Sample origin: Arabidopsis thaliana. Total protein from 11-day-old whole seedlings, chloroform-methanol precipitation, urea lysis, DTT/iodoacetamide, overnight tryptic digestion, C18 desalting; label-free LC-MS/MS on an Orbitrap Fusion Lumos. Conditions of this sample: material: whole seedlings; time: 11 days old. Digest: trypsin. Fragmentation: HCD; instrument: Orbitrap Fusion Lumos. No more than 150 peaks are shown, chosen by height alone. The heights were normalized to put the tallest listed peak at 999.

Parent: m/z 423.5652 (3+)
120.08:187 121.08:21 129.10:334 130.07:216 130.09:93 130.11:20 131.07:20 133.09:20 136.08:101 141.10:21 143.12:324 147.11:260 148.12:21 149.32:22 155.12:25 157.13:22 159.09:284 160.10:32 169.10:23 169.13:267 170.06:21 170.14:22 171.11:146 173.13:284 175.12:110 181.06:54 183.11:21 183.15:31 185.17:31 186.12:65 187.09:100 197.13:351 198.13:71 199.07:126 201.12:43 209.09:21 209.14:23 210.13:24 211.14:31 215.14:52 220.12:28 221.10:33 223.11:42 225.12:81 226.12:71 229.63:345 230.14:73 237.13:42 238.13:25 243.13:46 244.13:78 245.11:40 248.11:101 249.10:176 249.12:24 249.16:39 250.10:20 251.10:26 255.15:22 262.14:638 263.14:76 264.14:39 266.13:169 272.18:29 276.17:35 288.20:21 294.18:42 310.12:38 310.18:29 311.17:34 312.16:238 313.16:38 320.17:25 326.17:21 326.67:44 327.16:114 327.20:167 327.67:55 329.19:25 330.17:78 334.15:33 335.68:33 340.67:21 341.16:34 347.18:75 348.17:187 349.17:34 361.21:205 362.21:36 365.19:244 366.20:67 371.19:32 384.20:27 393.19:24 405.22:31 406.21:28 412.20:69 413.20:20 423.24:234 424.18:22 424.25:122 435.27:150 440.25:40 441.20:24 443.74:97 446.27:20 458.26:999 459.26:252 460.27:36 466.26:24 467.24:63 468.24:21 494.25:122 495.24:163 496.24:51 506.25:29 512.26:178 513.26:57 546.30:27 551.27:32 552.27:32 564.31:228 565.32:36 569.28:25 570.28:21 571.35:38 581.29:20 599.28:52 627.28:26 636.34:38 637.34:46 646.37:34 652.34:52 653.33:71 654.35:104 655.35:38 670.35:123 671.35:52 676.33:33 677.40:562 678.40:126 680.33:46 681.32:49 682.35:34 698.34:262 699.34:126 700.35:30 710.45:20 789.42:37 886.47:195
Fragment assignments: 120.08 [immonium F], 121.08 [immonium F iso1], 129.10 [y1-H2O], 130.09 [y1-NH3], 130.11 [y1-H2O iso1], 147.11 [y1], 148.12 [y1 iso1], 159.09 [immonium W], 160.10 [immonium W iso1], 169.13 [PV-CO internal], 170.14 [PV-CO internal iso1], 183.15 [IP-CO internal], 197.13 [PV internal], 198.13 [PV internal iso1], 211.14 [IP internal], 229.63 [y4(2+)], 230.14 [y4(2+) iso1], 238.13 [a2], 244.13 [y2-H2O], 245.11 [y2-NH3], 248.11 [b2-H2O], 249.10 [b2-NH3], 250.10 [b2-NH3 iso1], 262.14 [y2], 263.14 [y2 iso1], 266.13 [b2], 312.16 [PVD internal], 313.16 [PVD internal iso1], 334.15 [FW internal], 340.67 [b5-H2O(2+)], 341.16 [b5-NH3(2+)], 347.18 [b3-H2O], 348.17 [b3-NH3], 349.17 [b3-NH3 iso1], 361.21 [y3], 362.21 [y3 iso1], 365.19 [b3], 366.20 [b3 iso1], 384.20 [HVF internal], 406.21 [b6(2+)], 440.25 [y4-H2O], 458.26 [y4], 459.26 [y4 iso1], 460.27 [y4 iso2], 494.25 [b4-H2O], 495.24 [b4-NH3], 496.24 [b4-NH3 iso1], 512.26 [b4], 513.26 [b4 iso1], 570.28 [HVFW internal], 571.35 [y5], 670.35 [a5], 671.35 [a5 iso1], 680.33 [b5-H2O], 698.34 [b5], 699.34 [b5 iso1], 700.35 [b5 iso2]
Proposed peptides:
1. QHVFWIPVDK (99%)
Mods: none
Molecular formula: C62H89N15O14
Calculated monoisotopic mass: 1267.6713 Da
Mass error: +1.9 ppm
Intensity explained: 56%
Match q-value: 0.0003
Precursor neutral mass: 1267.674 Da
Residues whose order the peaks leave open: Q1-H2